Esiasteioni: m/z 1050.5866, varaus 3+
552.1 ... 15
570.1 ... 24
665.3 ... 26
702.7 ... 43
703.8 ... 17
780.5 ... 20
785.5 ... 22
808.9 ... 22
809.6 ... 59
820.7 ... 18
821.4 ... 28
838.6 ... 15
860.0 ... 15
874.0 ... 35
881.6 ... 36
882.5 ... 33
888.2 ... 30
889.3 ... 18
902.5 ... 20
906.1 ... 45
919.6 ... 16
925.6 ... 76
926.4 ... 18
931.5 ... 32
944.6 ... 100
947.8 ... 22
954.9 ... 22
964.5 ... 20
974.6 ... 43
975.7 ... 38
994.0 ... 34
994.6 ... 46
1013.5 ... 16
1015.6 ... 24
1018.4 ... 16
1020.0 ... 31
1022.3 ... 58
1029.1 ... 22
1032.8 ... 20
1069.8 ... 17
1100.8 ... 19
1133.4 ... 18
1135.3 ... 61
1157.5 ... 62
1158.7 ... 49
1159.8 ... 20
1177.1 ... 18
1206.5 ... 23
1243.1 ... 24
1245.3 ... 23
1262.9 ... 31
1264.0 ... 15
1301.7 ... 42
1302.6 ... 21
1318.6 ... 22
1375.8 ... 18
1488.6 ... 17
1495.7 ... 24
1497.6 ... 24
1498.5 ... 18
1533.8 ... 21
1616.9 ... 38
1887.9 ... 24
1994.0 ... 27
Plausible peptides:
1. (+304.21)-K(+304.21)IW(+3.99)C(+57.02)FGPDGTGPNILTDITK(+304.21) - fairly confident
Theoretical neutral mass: 3148.7412 Da; Precursor mass error: -1.0 ppm; Matched intensity: 25%; Bonds covered: 8 of 19; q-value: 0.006; Species: Homo sapiens; Stretches of unproven order: K1-D8, G9-T10, P12-N13, I18-K20
Fragment ions:
665.3  y(3)
780.5  y(4)
808.9  b(8)++
881.6  y(5)
888.2  b(10)++
994.6  y(6)
1013.5  b(13)-NH3++ or b(13)-H2O++
1022.3  b(13)++
1069.8  b(14)-H2O++
1135.3  b(15)++
1177.1  b(16)-NH3++ or b(16)-H2O++
1243.1  b(17)++
1318.6  y(9)
1375.8  y(10)
1533.8  y(12)
1616.9  b(8)

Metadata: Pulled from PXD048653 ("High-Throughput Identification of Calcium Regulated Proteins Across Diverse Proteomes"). Sample: Homo sapiens. Sample details: strain: HEK293T; material: cell lysate, soluble fraction after heating; treatment: thermal gradient 42-62 °C (PISA); fraction: 3. The proteins had been digested by trypsin. The fragmentation method was CID, and the measurements were made on Orbitrap Eclipse. Fragments were measured at unit resolution, so match them within 0.5 m/z.